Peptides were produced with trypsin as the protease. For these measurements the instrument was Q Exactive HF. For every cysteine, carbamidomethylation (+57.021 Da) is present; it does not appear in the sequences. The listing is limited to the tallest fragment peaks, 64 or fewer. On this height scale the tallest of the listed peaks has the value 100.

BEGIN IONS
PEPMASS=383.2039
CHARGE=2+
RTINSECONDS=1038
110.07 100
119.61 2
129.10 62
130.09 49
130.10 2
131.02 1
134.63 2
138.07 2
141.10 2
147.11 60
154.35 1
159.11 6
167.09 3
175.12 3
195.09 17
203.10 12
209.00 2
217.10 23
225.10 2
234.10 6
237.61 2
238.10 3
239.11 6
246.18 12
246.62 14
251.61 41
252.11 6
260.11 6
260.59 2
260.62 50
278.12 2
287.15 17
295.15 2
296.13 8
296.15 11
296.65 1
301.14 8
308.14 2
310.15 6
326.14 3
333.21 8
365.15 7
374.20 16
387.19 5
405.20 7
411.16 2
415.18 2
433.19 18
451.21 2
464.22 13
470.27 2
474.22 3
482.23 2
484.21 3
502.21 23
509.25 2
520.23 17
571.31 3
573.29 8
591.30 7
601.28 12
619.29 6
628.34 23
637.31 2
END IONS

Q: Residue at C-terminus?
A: The residue is lysine (K).

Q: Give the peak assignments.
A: 147.11 y(1) +K; 246.18 y(2) +V; 333.21 y(3) +S; 470.27 y(4) +H; 571.31 y(5) +T; 628.34 y(6) +G; 195.09 b(2) +HG; 296.13 b(3) +T; 433.19 b(4) +H; 217.10 b(4)++; 520.23 b(5) +S; 260.62 b(5)++; 619.29 b(6) +V; 310.15 b(6)++; 129.10 y(1)-H2O; 130.09 y(1)-NH3; 278.12 b(3)-H2O; 415.18 b(4)-H2O; 502.21 b(5)-H2O; 251.61 b(5)-H2O++; 601.28 b(6)-H2O; 301.14 b(6)-H2O++; 167.09 a(2); 405.20 a(4); 591.30 a(6); 374.20 prec-H2O++; 225.10 internal HS; 239.11 internal TH; 308.14 internal THS-H2O; 326.14 internal THS; 110.07 H immonium

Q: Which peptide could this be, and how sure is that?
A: HGTHSVK
Posterior probability: 99%